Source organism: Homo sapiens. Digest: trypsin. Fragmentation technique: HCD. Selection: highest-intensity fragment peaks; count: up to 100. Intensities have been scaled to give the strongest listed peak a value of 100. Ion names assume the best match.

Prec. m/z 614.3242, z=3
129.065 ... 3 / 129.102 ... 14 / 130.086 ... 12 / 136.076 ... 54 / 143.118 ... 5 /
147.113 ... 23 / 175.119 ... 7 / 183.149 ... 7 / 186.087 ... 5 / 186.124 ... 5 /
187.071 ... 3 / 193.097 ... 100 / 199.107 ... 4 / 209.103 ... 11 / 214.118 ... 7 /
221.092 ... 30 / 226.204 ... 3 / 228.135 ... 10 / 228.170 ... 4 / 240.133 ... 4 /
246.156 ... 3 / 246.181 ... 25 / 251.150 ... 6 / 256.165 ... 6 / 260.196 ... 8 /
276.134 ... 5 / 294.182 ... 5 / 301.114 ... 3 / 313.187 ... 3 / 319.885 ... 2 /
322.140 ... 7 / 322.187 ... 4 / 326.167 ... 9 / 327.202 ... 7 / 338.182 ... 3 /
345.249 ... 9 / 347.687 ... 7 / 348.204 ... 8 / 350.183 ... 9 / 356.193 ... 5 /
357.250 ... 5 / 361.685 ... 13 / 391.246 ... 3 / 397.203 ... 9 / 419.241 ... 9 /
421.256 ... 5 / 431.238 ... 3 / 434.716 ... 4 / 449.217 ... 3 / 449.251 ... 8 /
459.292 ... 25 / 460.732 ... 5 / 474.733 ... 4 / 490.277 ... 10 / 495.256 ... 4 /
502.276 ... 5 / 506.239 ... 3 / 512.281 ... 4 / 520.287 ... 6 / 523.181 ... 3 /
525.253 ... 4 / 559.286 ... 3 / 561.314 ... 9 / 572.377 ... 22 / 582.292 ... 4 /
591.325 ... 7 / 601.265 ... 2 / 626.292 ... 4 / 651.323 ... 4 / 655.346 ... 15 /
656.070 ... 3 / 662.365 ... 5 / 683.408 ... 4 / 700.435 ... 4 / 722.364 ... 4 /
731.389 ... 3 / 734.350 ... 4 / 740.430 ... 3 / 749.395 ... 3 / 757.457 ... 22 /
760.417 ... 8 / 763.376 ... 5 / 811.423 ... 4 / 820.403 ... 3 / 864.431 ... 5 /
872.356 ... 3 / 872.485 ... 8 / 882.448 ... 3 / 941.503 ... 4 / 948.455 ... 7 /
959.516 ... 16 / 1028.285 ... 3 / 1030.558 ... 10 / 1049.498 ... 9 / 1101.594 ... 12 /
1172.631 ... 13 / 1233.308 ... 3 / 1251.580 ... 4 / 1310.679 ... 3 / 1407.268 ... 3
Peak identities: 129.10 -> y1-H2O | 130.09 -> y1-NH3 | 136.08 -> immonium Y | 147.11 -> y1 | 186.09 -> int GQ | 186.12 -> int NV-CO | 193.10 -> a2 | 199.11 -> int TP | 209.10 -> int HA | 214.12 -> int NV | 221.09 -> b2 | 228.14 -> int IN | 228.17 -> y2-H2O | 246.18 -> y2 | 251.15 -> int LH | 301.11 -> int N[+0.9840]GQ | 313.19 -> int NVV | 322.14 -> b3 | 322.19 -> int LHA | 326.17 -> b6-H2O 2+ | 327.20 -> int INV | 345.25 -> y3 | 348.20 -> int PLH | 356.19 -> int QIN | 361.69 -> b7-H2O 2+ | 397.20 -> b8-H2O 2+ | 419.24 -> int PLHA | 449.25 -> int TPLH | 459.29 -> y4 | 490.28 -> int PLHAA | 561.31 -> int PLHAAA | 572.38 -> y5 | 626.29 -> b13-H2O 2+ | 651.32 -> b6-H2O | 655.35 -> y13 2+ | 683.41 -> y6-NH3 | 700.44 -> y6 | 722.36 -> b7-H2O | 740.43 -> y7-NH3 | 757.46 -> y7 | 760.42 -> y15 2+ | 864.43 -> b9-H2O | 872.49 -> y8 | 882.45 -> b9 | 941.50 -> y9-H2O | 959.52 -> y9 | 1030.56 -> y10 | 1101.59 -> y11 | 1172.63 -> y12 | 1251.58 -> b13-H2O
Likeliest peptide: GYTPLHAAASN[+0.9840]GQINVVK
Chance of being right: 99%
Modifications: deamidation on N11; Elemental formula: C81H129N23O26; Mass error: +1.6 ppm; Matched intensity: 74%; Bonds covered: 15 of 17; Source protein: Serine/threonine-protein phosphatase 6 regulatory ankyrin repeat subunit B (ANKRD44, Q8N8A2); Position in protein: 206-223; Observed mass: 1839.951 Da